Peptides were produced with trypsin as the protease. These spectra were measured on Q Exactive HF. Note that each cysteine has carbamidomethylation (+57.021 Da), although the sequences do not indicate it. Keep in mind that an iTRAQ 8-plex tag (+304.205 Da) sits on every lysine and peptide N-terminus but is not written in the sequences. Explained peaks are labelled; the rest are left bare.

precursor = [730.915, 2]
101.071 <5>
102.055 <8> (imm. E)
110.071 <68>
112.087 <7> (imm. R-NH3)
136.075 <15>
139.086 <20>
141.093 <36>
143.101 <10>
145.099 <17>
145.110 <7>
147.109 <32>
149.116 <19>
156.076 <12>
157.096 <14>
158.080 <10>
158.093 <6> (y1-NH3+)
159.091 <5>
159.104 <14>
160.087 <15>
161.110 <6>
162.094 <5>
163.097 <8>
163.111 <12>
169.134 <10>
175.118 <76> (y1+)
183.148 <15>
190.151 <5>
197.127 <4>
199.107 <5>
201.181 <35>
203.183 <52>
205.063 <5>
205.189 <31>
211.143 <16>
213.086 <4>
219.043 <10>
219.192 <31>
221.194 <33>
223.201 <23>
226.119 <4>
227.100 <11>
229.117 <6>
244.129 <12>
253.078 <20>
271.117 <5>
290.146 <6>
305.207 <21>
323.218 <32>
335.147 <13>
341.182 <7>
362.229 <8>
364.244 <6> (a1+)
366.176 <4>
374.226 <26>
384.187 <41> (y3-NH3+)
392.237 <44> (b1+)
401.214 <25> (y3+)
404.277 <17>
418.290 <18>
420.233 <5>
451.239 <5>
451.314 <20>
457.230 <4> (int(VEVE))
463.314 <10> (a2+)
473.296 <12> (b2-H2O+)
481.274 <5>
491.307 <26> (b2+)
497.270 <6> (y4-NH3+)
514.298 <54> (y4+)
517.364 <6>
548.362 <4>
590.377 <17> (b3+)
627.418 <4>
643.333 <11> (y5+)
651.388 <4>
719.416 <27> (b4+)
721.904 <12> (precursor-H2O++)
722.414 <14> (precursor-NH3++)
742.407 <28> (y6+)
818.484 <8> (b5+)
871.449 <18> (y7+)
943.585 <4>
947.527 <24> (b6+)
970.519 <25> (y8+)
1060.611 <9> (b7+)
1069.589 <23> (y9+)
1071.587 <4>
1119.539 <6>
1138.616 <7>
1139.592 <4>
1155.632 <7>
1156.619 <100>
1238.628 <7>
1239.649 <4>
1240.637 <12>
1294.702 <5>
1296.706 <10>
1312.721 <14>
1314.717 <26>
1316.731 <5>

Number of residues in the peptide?
The peptide is 10 residues long.

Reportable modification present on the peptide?
Nope.

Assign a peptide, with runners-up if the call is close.
- SVVEVELPER (99%)

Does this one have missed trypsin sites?
None were missed.